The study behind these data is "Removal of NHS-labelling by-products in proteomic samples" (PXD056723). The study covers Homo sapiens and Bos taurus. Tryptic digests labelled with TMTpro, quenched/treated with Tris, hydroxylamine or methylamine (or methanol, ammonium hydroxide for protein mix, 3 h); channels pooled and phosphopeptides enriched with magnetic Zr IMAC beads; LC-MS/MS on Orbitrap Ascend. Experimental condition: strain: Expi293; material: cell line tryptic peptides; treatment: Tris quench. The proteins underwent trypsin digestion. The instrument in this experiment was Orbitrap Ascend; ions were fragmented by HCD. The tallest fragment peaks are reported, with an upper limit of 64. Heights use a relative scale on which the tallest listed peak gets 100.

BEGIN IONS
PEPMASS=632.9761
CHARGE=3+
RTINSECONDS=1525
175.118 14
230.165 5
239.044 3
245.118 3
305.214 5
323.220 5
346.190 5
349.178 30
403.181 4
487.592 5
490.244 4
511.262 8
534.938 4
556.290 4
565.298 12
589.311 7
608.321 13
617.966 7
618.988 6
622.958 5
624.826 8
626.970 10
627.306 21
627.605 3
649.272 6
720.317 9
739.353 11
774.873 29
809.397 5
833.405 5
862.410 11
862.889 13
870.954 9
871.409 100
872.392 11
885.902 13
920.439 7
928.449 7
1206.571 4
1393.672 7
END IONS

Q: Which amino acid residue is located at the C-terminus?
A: Arginine, i.e. R.

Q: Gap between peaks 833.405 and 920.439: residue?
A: The difference is 87.034, which corresponds to serine (S), residue mass 87.032.

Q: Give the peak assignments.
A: 349.18 [y(3)], 774.87 [b(12)++], 627.31 [p-NH3+++], 175.12 [y(1)], 739.35 [y(14)++], 626.97 [p-H2O+++], 720.32 [y(7)], 624.83 [b(9)++], 920.44 [y(9)], 589.31 [b(8)++], 346.19 [b(3)++], 809.40 [b(13)-H2O++], 305.21 [cleaved tag], 833.41 [y(8)], 1206.57 [y(12)]

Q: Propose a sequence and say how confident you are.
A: (+304.21)-DRDGTQSLAANDSSR (0.99)

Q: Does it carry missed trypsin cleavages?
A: 1 left uncut: after R2.

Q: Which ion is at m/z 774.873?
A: m/z: 774.873 | Ion: b(12)++ | Description: the first 12 residues (DRDGTQSLAAND), charge 2+